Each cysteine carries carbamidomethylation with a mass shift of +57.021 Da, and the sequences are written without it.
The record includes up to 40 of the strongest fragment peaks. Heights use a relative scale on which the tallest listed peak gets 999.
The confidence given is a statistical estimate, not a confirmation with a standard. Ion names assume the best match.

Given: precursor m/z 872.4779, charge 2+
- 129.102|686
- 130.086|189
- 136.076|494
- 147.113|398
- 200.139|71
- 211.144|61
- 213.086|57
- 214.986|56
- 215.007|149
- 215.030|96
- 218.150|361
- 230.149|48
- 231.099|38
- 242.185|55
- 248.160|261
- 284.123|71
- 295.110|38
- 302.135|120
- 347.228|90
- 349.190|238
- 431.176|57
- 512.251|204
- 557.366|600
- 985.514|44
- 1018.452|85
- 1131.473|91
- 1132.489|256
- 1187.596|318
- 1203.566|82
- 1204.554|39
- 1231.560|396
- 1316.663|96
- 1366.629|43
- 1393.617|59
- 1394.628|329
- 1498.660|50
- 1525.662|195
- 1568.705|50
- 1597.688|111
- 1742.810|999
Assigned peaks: 147.113 -> y1; 248.160 -> y2; 347.228 -> y3; 557.366 -> y5; 985.514 -> y9; 1316.663 -> y12; 242.185 -> b2; 1187.596 -> b11; 129.102 -> y1-H2O; 130.086 -> y1-NH3; 230.149 -> y2-H2O
Rank 1: KLSVETTANQDPLVTK, 90%
Calculated monoisotopic mass: 1742.9414 Da; Intensity explained: 36%; Backbone bonds with an ion: 7 of 15; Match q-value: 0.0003; Source protein: Superoxide dismutase (LOC100825602, I1HKJ7)

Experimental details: The sample is from Brachypodium distachyon. Sample conditions: material: leaf; health: healthy; extract: co-immunoprecipitation eluate, in-gel trypsin digest. The sample was digested using trypsin. The peptides were measured on Q Exactive HF. Note that fragments of known charge are reported as if singly charged.